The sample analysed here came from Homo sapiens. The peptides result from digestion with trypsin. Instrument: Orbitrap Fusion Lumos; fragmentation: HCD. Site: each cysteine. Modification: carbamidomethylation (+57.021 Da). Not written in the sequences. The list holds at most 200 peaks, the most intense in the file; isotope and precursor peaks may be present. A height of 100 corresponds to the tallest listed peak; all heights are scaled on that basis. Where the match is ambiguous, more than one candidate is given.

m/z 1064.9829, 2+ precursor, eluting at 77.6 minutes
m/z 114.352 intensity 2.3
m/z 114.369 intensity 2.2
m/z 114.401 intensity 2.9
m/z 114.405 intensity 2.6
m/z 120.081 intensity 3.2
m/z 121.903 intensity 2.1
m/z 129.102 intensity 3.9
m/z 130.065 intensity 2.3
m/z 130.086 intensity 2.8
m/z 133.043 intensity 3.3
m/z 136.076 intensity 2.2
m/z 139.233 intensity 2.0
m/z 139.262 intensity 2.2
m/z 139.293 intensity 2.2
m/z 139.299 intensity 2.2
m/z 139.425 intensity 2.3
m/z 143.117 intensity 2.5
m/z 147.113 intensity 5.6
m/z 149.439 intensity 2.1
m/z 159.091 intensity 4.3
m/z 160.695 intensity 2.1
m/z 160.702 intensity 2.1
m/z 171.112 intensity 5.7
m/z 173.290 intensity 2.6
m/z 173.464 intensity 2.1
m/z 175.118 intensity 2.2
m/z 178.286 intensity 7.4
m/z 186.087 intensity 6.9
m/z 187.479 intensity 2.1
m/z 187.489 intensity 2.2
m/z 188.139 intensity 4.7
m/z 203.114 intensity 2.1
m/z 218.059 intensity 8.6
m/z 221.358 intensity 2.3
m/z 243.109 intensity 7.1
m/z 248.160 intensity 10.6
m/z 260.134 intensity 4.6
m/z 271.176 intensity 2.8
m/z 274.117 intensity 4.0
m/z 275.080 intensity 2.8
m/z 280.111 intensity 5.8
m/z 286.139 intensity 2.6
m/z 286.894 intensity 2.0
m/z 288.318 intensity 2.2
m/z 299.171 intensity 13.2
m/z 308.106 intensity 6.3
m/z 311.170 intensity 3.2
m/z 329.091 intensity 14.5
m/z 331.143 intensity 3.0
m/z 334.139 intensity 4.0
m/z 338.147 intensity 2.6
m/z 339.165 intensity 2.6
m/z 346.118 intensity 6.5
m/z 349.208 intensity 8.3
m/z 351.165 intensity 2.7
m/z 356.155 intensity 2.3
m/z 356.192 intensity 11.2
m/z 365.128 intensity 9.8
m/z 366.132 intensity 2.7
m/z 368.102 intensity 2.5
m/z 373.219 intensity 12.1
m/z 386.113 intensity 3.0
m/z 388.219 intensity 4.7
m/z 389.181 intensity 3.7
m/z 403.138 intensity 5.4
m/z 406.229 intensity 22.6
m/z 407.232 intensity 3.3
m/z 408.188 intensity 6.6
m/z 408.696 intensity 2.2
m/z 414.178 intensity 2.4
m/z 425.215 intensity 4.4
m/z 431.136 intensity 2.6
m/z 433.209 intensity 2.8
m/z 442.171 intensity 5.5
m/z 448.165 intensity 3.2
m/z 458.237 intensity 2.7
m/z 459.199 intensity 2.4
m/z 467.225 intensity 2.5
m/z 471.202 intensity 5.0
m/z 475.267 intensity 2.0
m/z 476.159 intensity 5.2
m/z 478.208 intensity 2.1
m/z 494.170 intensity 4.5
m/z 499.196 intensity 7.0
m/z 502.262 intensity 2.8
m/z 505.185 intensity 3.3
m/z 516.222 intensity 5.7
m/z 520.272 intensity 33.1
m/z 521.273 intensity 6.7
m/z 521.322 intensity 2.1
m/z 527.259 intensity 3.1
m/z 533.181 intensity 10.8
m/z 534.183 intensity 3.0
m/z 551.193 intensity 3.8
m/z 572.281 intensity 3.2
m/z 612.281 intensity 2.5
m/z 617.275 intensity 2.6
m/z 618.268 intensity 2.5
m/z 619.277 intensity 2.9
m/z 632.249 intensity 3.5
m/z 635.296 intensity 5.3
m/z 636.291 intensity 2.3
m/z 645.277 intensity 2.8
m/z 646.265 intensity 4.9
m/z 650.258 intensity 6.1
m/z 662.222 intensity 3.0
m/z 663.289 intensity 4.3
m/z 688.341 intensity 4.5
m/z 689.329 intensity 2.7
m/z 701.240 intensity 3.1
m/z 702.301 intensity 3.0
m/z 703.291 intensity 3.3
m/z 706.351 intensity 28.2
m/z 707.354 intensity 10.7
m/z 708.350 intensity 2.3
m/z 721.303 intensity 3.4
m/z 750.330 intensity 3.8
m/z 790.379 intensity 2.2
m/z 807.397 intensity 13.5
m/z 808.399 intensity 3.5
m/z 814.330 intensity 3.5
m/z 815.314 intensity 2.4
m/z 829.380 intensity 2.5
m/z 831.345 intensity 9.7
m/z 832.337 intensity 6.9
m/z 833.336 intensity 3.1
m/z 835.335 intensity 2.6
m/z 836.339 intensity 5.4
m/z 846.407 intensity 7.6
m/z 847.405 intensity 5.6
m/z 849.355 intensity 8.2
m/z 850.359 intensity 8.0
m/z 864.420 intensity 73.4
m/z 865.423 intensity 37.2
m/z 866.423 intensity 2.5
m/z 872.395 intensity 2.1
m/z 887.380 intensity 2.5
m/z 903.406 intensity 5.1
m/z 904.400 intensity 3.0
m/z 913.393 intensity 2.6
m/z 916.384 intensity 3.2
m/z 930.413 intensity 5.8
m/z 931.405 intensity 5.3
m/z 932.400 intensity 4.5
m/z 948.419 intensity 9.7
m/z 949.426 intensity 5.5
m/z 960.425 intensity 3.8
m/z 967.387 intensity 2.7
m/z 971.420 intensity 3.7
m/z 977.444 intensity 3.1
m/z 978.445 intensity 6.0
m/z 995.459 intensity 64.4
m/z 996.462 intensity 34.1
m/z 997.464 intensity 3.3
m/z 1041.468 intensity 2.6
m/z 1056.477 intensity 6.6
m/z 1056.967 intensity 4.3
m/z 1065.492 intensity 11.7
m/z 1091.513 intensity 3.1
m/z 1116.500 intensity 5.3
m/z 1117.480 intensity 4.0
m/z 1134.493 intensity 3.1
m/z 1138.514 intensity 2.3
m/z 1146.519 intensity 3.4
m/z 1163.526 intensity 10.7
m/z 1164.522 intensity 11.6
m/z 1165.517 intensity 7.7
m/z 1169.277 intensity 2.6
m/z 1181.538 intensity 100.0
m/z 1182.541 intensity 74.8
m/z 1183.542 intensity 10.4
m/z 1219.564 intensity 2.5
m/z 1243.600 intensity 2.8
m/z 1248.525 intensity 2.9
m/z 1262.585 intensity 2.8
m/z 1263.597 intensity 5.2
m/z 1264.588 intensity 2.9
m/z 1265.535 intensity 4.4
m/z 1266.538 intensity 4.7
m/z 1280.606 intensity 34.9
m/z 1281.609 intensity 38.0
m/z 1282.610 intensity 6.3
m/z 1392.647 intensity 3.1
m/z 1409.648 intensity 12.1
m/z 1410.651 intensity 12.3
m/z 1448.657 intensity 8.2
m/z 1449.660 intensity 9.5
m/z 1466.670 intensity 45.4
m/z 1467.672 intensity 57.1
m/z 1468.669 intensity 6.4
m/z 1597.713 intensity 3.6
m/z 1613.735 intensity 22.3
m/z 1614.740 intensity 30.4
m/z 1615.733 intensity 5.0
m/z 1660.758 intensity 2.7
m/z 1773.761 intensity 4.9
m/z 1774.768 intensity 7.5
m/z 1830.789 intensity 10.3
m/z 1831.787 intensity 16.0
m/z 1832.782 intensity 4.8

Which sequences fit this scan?
LGQGCFGEVWMGTWNGTTK (confident)

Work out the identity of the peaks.
* 120.081 = imm(F)
* 129.102 = y1-18
* 130.086 = y1-17
* 133.043 = imm(C(cam))
* 143.117 = a2
* 147.113 = y1
* 159.091 = imm(W)
* 171.112 = b2
* 186.087 = int GQ
* 218.059 = int GC
* 243.109 = int GQG
* 248.160 = y2
* 271.176 = a3
* 280.111 = int CF-28
* 286.139 = int GEV
* 299.171 = b3
* 308.106 = int CF
* 334.139 = int FGE
* 339.165 = b4-17
* 346.118 = int QGC
* 349.208 = y3
* 356.192 = b4
* 365.128 = int GCF
* 366.132 = int GCF 13C
* 388.219 = y4-18
* 403.138 = int GQGC
* 406.229 = y4
* 407.232 = y4 13C
* 433.209 = int FGEV
* 459.199 = int GTWN
* 494.170 = int CFGE
* 499.196 = b5-17
* 502.262 = y5-18
* 516.222 = b5
* 520.272 = y5
* 521.273 = y5 13C
* 635.296 = a6
* 645.277 = b6-18
* 646.265 = b6-17
* 663.289 = b6
* 688.341 = y6-18
* 689.329 = y6-17
* 702.301 = b7-18
* 703.291 = b7-17
* 706.351 = y6
* 707.354 = y6 13C
* 807.397 = y7
* 808.399 = y7 13C
* 831.345 = b8-18
* 846.407 = y8-18
* 847.405 = y8-18 13C
* 849.355 = b8
* 850.359 = b8 13C
* 864.420 = y8
* 865.423 = y8 13C
* 866.423 = y8 13C2
* 887.380 = y15^2
* 930.413 = b9-18
* 948.419 = b9
* 949.426 = b9 13C
* 971.420 = y17-17^2
* 977.444 = y9-18
* 995.459 = y9
* 996.462 = y9 13C
* 997.464 = y9 13C2
* 1116.500 = b10-18
* 1117.480 = b10-17
* 1134.493 = b10
* 1163.526 = y10-18
* 1164.522 = y10-17
* 1165.517 = y10-17 13C
* 1181.538 = y10
* 1182.541 = y10 13C
* 1183.542 = y10 13C2
* 1248.525 = b11-17
* 1262.585 = y11-18
* 1265.535 = b11
* 1266.538 = b11 13C
* 1280.606 = y11
* 1281.609 = y11 13C
* 1282.610 = y11 13C2
* 1409.648 = y12
* 1410.651 = y12 13C
* 1448.657 = y13-18
* 1449.660 = y13-18 13C
* 1466.670 = y13
* 1467.672 = y13 13C
* 1468.669 = y13 13C2
* 1613.735 = y14
* 1614.740 = y14 13C
* 1615.733 = y14 13C2
* 1773.761 = y15
* 1774.768 = y15 13C
* 1830.789 = y16
* 1831.787 = y16 13C
* 1832.782 = y16 13C2

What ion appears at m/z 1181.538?
The ion observed at m/z 1181.538 is y10. It represents the last 10 residues (WMGTWNGTTK), charge 1+.

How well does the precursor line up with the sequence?
Theoretical m/z = 1064.9826, thus error = +0.3 ppm.

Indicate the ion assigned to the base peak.
You are looking at y10 at m/z 1181.538, which corresponds to the last 10 residues (WMGTWNGTTK), charge 1+.